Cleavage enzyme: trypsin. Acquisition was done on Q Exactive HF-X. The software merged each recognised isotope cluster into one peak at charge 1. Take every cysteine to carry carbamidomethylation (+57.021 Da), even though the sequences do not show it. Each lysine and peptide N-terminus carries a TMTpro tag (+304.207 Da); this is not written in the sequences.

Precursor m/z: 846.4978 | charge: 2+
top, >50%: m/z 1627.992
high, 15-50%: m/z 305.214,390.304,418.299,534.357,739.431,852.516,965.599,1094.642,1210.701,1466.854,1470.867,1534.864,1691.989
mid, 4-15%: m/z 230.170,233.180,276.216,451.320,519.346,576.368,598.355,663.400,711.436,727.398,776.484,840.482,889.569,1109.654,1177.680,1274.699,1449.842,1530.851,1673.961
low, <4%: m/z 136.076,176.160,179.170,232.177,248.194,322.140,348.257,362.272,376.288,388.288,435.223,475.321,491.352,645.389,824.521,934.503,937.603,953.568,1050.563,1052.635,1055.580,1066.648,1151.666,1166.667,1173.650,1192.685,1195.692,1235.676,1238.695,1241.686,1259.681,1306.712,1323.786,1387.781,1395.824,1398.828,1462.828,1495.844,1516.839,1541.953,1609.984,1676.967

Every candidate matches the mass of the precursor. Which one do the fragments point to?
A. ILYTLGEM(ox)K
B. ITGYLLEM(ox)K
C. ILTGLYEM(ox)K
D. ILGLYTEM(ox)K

Selected: B, ITGYLLEM(ox)K. Tally of matched b and y ions: 8 for A, 15 for B, 8 for C and 8 for D.

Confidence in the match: 0.99
Assignments: imm. Y 136.076, cleaved tag 305.214, int. TGY 322.140, a1 390.304, b1 418.299, int. TGYL 435.223, y1 451.320, a2 491.352, b2 519.346, y2-CH4SO 534.357, b3 576.368, y2 598.355, y3-CH4SO 663.400, a4 711.436, y3 727.398, b4 739.431, y4-CH4SO 776.484, a5 824.521, y4 840.482, b5 852.516, y5-CH4SO 889.569, a6 937.603, y5 953.568, b6 965.599, y6-CH4SO 1052.635, a7 1066.648, b7 1094.642, y7-CH4SO 1109.654, y7 1173.650, b8-CH4SO 1177.680, y8-CH4SO 1210.701, b8 1241.686, y8 1274.699, p 1691.989